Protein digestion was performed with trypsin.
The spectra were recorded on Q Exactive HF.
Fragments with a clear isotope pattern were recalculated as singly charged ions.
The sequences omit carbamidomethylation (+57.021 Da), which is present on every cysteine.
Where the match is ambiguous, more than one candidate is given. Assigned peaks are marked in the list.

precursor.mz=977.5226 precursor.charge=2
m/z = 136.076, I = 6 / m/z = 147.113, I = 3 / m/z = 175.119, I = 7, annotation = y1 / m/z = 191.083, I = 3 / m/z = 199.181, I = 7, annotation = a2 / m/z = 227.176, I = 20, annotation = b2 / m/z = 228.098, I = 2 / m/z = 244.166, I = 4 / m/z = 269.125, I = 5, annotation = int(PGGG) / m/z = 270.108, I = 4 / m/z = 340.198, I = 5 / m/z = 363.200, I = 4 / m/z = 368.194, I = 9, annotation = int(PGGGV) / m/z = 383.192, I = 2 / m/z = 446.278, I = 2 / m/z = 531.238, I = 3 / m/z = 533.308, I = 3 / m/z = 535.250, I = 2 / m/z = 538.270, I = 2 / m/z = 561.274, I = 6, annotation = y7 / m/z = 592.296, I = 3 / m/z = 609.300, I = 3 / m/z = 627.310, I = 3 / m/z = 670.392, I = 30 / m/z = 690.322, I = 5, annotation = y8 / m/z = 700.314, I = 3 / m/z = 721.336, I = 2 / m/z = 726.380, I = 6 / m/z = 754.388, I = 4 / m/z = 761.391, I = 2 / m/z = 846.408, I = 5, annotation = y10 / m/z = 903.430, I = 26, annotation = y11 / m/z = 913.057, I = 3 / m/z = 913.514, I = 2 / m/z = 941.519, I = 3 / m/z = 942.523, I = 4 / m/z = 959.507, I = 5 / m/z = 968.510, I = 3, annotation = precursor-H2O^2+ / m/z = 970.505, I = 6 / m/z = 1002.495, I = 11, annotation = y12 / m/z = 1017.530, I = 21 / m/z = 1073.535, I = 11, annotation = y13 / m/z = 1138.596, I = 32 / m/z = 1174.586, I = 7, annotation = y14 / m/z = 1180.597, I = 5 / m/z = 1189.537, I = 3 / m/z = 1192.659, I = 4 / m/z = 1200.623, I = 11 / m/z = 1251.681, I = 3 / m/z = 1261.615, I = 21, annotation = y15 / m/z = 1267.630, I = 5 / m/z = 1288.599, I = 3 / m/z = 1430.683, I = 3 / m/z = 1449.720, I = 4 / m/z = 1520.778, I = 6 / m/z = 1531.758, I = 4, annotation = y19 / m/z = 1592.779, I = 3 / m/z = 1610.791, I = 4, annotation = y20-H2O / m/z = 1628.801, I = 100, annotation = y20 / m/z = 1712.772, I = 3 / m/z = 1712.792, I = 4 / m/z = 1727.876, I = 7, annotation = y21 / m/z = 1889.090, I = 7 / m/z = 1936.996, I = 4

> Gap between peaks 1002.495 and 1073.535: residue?
Observed 71.040, residue mass 71.037, matched to alanine (A).

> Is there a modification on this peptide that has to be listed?
No modification to report.

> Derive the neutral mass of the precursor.
Taking the proton mass 1.00728 off the m/z and then multiplying by 2 gives 1953.031 Da.

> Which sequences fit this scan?
ILVPGGGVSTAVGGVEGGTGGGR (99%)

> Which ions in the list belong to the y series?
y1, y7, y8, y10, y11, y12, y13, y14, y15, y19, y20 and y21.